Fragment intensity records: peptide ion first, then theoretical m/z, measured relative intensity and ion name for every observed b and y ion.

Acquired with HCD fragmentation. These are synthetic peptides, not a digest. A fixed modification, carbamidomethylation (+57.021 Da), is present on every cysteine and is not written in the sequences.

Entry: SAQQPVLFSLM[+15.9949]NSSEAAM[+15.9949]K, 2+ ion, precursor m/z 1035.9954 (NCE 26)
{1656.80, 100} y15+
{1200.52, 67} y11+
{1347.59, 66} y12+
{828.90, 59} y15++
{415.19, 46} b4+
{1460.68, 41} y13+
{287.14, 32} b3+
{1000.41, 21} y9+
{724.40, 21} b7+
{611.31, 21} b6+
{871.47, 18} b8+
{159.08, 13} b2+
{892.93, 13} y16++
{1113.49, 13} y10+
{436.22, 12} y4+
{365.19, 11} y3+
{294.15, 9} y2+
{853.37, 8} y8+
{730.84, 7} y13++
{1784.86, 6} y16+
{956.96, 6} y17++
{512.25, 5} b5+
{652.30, 5} y6+

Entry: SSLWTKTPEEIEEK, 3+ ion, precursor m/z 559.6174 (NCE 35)
{873.42, 100} y7+
{147.11, 92} y1+
{695.35, 65} y11++
{974.47, 56} y8+
{175.07, 38} b2+
{602.31, 36} y10++
{437.21, 34} y7++
{276.16, 33} y2+
{518.28, 31} y4+
{551.78, 28} y9++
{474.23, 25} b4+
{647.32, 24} y5+
{776.37, 20} y6+
{804.43, 17} b7+
{1102.56, 17} y9+
{1203.61, 12} y10+
{487.74, 11} y8++
{575.28, 10} b5+
{405.20, 8} y3+

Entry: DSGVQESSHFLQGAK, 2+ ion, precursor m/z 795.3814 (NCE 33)
{974.51, 100} y9+
{1103.55, 98} y10+
{260.09, 88} b3+
{275.17, 81} y3+
{663.38, 62} y6+
{359.16, 62} b4+
{1231.61, 55} y11+
{516.31, 53} y5+
{887.47, 52} y8+
{800.44, 50} y7+
{403.23, 45} y4+
{147.11, 42} y1+
{1074.45, 25} b10+
{694.35, 24} y13++
{616.31, 22} y11++
{1187.53, 21} b11+
{737.87, 20} y14++
{203.07, 18} b2+
{218.15, 17} y2+
{487.21, 15} b5+
{665.84, 13} y12++
{927.38, 13} b9+
{1315.59, 7} b12+